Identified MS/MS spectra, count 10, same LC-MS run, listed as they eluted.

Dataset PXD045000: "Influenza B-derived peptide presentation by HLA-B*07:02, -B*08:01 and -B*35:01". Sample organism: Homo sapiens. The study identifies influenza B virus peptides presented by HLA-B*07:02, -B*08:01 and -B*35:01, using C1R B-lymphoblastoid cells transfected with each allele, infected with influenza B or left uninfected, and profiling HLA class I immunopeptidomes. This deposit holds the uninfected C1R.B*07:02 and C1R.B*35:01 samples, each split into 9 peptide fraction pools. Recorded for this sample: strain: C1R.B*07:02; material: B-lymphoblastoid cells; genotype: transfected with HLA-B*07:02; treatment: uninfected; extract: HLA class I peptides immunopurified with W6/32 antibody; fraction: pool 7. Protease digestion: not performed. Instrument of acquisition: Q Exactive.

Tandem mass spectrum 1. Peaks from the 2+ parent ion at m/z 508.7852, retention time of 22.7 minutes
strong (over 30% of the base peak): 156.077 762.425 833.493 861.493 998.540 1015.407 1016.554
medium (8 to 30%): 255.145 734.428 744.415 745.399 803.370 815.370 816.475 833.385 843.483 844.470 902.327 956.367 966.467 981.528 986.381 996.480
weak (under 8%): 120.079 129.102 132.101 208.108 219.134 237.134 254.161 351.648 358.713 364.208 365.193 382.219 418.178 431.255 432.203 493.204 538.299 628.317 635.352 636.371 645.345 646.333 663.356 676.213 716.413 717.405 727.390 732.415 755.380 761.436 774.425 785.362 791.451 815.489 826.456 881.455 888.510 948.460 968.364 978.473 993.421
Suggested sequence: QPRPPSVVH
Est. probability: 99%
Precursor error: -0.5 ppm | Protein match: 2-oxoglutarate dehydrogenase-like, mitochondrial (OGDHL, Q9ULD0) | Measured neutral mass: 1015.556 Da
Assigned peaks: y1 at 156.08 | y2 at 255.15 | y5 at 538.30 | y6 at 635.35 | y7 at 791.45 | y8 at 888.51 | b3 at 382.22 | b6 at 663.36 | b7 at 762.43 | b8 at 861.49 | b8++ at 431.26 | y2-H2O at 237.13 | y7-NH3 at 774.43 | b2-H2O at 208.11 | b3-H2O at 364.21 | b3-NH3 at 365.19 | b6-H2O at 645.35 | b6-NH3 at 646.33 | b7-H2O at 744.42 | b7-NH3 at 745.40 | b8-H2O at 843.48 | b8-NH3 at 844.47 | a7 at 734.43 | a8 at 833.49 | int(PR) at 254.16

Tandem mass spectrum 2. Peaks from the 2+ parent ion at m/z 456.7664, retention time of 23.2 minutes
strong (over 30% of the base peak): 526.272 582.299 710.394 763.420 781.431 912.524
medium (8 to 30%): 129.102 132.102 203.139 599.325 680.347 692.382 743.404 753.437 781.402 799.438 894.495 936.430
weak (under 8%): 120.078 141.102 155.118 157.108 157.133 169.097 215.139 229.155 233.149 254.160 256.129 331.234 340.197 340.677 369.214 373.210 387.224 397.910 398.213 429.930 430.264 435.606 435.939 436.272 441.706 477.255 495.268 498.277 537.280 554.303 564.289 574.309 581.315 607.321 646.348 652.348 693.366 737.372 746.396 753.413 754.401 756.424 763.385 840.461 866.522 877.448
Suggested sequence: RPSGPSKAL
Est. probability: 99%
Precursor error: -0.7 ppm | Protein match: Coatomer subunit delta (ARCN1, P48444) | Measured neutral mass: 911.518 Da
Assigned peaks: y1 at 132.10 | y2 at 203.14 | y3 at 331.23 | y8 at 756.42 | b2 at 254.16 | b4 at 398.21 | b5 at 495.27 | b6 at 582.30 | b7 at 710.39 | b8 at 781.43 | b5-H2O at 477.26 | b6-H2O at 564.29 | b7-H2O at 692.38 | b7-NH3 at 693.37 | b8-H2O at 763.42 | a6 at 554.30 | a8 at 753.44 | p at 912.52

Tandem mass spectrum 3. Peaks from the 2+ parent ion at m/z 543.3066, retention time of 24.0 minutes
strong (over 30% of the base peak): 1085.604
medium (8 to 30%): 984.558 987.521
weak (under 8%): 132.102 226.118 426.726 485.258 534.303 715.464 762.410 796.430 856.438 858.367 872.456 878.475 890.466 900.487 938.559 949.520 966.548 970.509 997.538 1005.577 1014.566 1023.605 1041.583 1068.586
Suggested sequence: APSDLRRVAT
Est. probability: 90%
Precursor error: -0.2 ppm | Protein match: Uridine diphosphate glucose pyrophosphatase NUDT14 (NUDT14, O95848) | Measured neutral mass: 1084.599 Da
Assigned peaks: y6 at 715.46 | y9 at 1014.57 | b7 at 796.43 | b9 at 966.55 | y8-NH3 at 900.49 | y9-NH3 at 997.54 | b8-NH3 at 878.48 | b9-NH3 at 949.52 | a9 at 938.56 | p-H2O++ at 534.30 | p at 1085.60

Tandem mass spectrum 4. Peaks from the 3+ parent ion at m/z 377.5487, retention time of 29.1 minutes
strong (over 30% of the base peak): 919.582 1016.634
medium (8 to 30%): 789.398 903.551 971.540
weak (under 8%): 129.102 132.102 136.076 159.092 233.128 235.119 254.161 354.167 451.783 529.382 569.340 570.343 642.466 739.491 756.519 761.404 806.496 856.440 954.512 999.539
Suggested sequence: RPYRESPLL
Est. probability: 90%
Precursor error: -0.1 ppm | Protein match: BTB/POZ domain-containing protein KCTD3 (KCTD3, Q9Y597) | Measured neutral mass: 1129.624 Da
Assigned peaks: y1 at 132.10 | b2 at 254.16 | b6 at 789.40 | b8 at 999.54 | a6 at 761.40 | a8 at 971.54 | imm. Y at 136.08

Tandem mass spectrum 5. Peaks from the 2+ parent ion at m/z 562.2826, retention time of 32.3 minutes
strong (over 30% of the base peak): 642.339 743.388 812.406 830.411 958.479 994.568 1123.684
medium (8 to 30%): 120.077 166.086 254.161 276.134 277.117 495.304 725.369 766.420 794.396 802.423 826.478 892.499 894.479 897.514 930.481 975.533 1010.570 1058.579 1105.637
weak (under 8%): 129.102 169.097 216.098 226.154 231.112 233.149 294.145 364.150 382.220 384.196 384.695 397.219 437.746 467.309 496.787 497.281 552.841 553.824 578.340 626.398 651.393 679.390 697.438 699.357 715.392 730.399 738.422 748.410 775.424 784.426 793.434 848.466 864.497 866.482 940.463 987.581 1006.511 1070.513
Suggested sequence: RPQLM(ox)TSQF
Est. probability: 99%
Precursor error: +1.3 ppm | Protein match: Protein zer-1 homolog (ZER1, Q7Z7L7) | Measured neutral mass: 1122.551 Da
Assigned peaks: y1 at 166.09 | y2 at 294.15 | b2 at 254.16 | b3 at 382.22 | b4 at 495.30 | b5 at 642.34 | b6 at 743.39 | b7 at 830.41 | b8 at 958.48 | y2-H2O at 276.13 | y2-NH3 at 277.12 | y3-NH3 at 364.15 | b5-CH4SO at 578.34 | b6-CH4SO at 679.39 | b6-H2O at 725.37 | b7-CH4SO at 766.42 | b7-H2O at 812.41 | b8-CH4SO at 894.48 | b8-H2O at 940.46 | a4 at 467.31 | a6 at 715.39 | a7 at 802.42 | a8 at 930.48
Further peaks fit a co-eluting peptide: KPAEAPRLQL (2+, m/z 561.84): b2 at 226.15 | y5 at 626.40 | y6 at 697.44 | y7 at 826.48 | y8 at 897.51 | y9 at 994.57

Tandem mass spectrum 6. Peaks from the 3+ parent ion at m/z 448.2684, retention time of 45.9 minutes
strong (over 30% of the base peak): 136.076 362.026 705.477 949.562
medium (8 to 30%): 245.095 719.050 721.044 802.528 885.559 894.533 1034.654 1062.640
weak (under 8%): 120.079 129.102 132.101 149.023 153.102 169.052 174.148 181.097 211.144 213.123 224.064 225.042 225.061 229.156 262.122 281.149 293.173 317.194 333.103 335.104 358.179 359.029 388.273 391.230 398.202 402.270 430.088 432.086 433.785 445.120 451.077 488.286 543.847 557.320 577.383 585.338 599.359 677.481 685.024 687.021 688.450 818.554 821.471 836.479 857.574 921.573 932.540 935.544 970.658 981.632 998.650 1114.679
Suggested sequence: KPRPIIPM(ox)LYV
Est. probability: 90%
Precursor error: -0.7 ppm | Protein match: Lysine-specific demethylase 4B (KDM4B, O94953) | Measured neutral mass: 1341.783 Da
Assigned peaks: y2 at 281.15 | b6 at 705.48 | b7 at 802.53 | b8 at 949.56 | b9 at 1062.64 | b6-NH3 at 688.45 | b8-CH4SO at 885.56 | b8-NH3 at 932.54 | b9-CH4SO at 998.65 | a6 at 677.48 | a8 at 921.57 | a9 at 1034.65 | int(PI) at 211.14 | int(PM(ox)) at 245.10 | int(IPM(ox)) at 358.18 | int(PRPII) at 577.38 | imm. Y at 136.08

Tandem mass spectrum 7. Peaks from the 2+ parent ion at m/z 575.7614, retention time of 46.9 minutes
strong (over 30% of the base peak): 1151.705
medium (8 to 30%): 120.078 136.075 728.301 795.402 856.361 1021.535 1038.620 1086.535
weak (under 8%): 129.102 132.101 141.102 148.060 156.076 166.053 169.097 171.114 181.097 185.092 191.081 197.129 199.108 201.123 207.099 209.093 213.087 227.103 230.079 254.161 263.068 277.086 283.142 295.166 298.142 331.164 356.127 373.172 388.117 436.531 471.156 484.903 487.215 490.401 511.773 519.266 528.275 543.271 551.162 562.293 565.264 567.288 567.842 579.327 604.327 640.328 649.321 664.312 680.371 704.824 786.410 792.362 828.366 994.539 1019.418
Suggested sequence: (pyro)-QPM(ox)DTRQYL
Est. probability: 99%
Precursor error: -3.7 ppm | Protein match: Trafficking protein particle complex subunit 13 (TRAPPC13, A5PLN9) | Measured neutral mass: 1149.508 Da
Assigned peaks: y1 at 132.10 | y2 at 295.17 | y4 at 579.33 | y5 at 680.37 | y6 at 795.40 | b2 at 209.09 | b3 at 356.13 | b4 at 471.16 | b6 at 728.30 | b7 at 856.36 | b8 at 1019.42 | y4-NH3 at 562.29 | b2-H2O at 191.08 | b7-CH4SO at 792.36 | a2 at 181.10 | a7 at 828.37 | imm. Y at 136.08

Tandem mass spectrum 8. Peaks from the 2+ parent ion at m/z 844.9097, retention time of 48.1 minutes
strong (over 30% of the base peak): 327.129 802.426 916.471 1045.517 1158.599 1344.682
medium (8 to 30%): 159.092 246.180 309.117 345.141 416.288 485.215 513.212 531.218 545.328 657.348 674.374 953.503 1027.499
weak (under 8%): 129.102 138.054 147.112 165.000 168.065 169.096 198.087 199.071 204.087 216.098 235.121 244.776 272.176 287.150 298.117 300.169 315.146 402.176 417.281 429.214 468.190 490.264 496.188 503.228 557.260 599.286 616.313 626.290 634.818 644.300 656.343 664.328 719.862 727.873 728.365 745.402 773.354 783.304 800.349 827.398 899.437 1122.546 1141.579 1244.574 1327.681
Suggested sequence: ESQWLENGAEEGIVK
Est. probability: 99%
Precursor error: -0.3 ppm | Protein match: Palmitoyltransferase ZDHHC20 (ZDHHC20, Q5W0Z9) | Measured neutral mass: 1687.805 Da
Assigned peaks: y1 at 147.11 | y2 at 246.18 | y4 at 416.29 | y5 at 545.33 | y6 at 674.37 | y7 at 745.40 | y8 at 802.43 | y9 at 916.47 | y10 at 1045.52 | y11 at 1158.60 | y12 at 1344.68 | b3 at 345.14 | b4 at 531.22 | b5 at 644.30 | b6 at 773.35 | y1-H2O at 129.10 | y6-NH3 at 657.35 | y9-NH3 at 899.44 | y10-H2O at 1027.50 | y11-NH3 at 1141.58 | y12-NH3++ at 664.33 | y13-H2O++ at 727.87 | y13-NH3++ at 728.37 | b2-H2O at 199.07 | b3-H2O at 327.13 | b4-H2O at 513.21 | b5-H2O at 626.29 | a4 at 503.23 | int(SQ-H2O) at 198.09 | int(SQ) at 216.10 | int(WL-CO) at 272.18 | int(QW-CO) at 287.15 | int(WL) at 300.17 | int(QW) at 315.15 | int(SQW) at 402.18 | int(WLE) at 429.21 | imm. W at 159.09

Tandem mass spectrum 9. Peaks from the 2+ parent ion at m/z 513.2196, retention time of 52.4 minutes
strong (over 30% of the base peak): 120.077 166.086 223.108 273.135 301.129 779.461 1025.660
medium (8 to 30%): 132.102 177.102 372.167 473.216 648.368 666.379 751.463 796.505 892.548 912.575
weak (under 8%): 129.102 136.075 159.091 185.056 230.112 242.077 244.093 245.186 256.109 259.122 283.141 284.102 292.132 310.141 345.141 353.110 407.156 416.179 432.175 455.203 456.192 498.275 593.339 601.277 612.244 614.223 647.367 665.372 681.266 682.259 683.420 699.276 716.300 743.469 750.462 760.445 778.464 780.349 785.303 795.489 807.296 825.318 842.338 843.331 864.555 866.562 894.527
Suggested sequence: NWATQDSGF
Est. probability: 99%
Precursor error: -0.4 ppm | Protein match: Eukaryotic translation initiation factor 3 subunit E (EIF3E, P60228) | Measured neutral mass: 1024.425 Da
Assigned peaks: y1 at 166.09 | y2 at 223.11 | y3 at 310.14 | b2 at 301.13 | b3 at 372.17 | b4 at 473.22 | b5 at 601.28 | b6 at 716.30 | y3-H2O at 292.13 | y4-H2O at 407.16 | b2-NH3 at 284.10 | b4-H2O at 455.20 | b4-NH3 at 456.19 | b6-NH3 at 699.28 | b8-H2O at 842.34 | b8-NH3 at 843.33 | a2 at 273.14 | int(TQD) at 345.14 | int(ATQD) at 416.18 | int(TQDS) at 432.18 | imm. W at 159.09

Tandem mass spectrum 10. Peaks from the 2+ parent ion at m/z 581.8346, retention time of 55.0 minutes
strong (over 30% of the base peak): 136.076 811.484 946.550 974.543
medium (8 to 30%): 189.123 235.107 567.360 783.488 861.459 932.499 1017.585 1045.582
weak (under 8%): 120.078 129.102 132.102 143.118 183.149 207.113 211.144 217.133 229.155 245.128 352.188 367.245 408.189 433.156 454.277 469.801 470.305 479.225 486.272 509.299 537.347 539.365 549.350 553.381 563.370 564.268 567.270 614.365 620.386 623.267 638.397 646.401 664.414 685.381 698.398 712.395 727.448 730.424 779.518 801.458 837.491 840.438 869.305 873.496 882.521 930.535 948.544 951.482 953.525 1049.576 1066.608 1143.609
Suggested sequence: LPRVTPFYAV
Est. probability: 99%
Precursor error: +0.0 ppm | Protein match: Ornithine decarboxylase (ODC1, P11926) | Measured neutral mass: 1161.655 Da
Assigned peaks: y2 at 189.12 | y3 at 352.19 | y9 at 1049.58 | b2 at 211.14 | b3 at 367.25 | b5 at 567.36 | b6 at 664.41 | b7 at 811.48 | b8 at 974.54 | b9 at 1045.58 | b5-H2O at 549.35 | b6-H2O at 646.40 | a2 at 183.15 | a5 at 539.37 | a7 at 783.49 | a8 at 946.55 | a9 at 1017.59 | int(YA-CO) at 207.11 | int(PF-CO) at 217.13 | int(YA) at 235.11 | int(PF) at 245.13 | int(PFY) at 408.19 | int(PRVT) at 454.28 | int(PFYA) at 479.23 | int(PRVTPF) at 698.40 | imm. Y at 136.08